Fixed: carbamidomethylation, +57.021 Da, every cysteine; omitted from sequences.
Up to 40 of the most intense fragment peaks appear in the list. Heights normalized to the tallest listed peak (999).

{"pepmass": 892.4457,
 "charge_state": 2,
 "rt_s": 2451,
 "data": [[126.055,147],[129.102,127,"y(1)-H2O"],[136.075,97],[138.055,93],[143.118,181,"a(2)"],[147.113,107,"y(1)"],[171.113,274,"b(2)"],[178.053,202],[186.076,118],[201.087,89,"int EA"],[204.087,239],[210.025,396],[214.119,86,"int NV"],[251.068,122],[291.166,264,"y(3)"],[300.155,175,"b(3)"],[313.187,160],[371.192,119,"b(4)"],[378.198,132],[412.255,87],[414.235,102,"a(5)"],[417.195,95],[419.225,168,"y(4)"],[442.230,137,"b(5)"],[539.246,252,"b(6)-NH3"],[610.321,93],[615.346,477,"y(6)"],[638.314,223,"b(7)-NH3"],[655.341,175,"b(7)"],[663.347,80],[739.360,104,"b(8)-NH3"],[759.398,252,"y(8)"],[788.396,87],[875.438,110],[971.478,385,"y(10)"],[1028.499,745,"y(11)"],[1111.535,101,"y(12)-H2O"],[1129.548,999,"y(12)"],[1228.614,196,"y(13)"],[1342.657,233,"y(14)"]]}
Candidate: GLEAANVTGPDGSPVQGSK
Confidence in the match: 0.99
Other candidates: none in contention
Formula: C74H122N22O29; Error: +1.1 ppm; Bonds covered: 13 of 18; Protein match: CSD domain-containing protein (PLOB_00039620, A0ABN8N370); Location: 84-102; Organism: Porites lobata; Order taken from the database: G1-L2, P10-D11, G12-S13, P14-V15, G17-S18

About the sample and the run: The sample analysed here came from Porites lobata. Coral host S9 fraction in 6 M urea, centrifuged to remove zooxanthellae; reduced, alkylated, trypsin-digested; nanoLC C18 (5-35% acetonitrile, 90 min) on Q Exactive, top-20 DDA, triplicate injections, QC every 5th injection. Sample details: material: coral fragment; extract: host S9 post-mitochondrial protein fraction, tryptic digest. Peptides were produced with trypsin as the protease. Run on Q Exactive, fragmented with HCD.